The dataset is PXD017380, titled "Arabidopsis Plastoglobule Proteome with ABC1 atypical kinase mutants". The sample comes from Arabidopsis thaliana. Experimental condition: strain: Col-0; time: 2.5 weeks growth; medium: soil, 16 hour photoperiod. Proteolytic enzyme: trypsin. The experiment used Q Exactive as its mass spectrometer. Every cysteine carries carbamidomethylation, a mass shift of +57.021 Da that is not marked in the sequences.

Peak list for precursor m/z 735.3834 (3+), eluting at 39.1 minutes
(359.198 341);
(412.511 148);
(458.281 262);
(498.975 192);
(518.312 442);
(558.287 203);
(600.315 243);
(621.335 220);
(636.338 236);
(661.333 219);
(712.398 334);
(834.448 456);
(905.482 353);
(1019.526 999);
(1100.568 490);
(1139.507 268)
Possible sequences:
- GSLNSVGGVATEINAVNYVSPR, 90%
Mods: none
Calculated mass: 2203.1233 Da
Precursor mass error: +2.3 ppm
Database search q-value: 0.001
Protein's organism: Arabidopsis thaliana
Order not fixed by the main ion series: G1-V6, G7-I13, V16-N17, Y18-R22
Fragment assignments: 621.34 y5, 834.45 y7, 905.48 y8, 1019.53 y9, 558.29 b6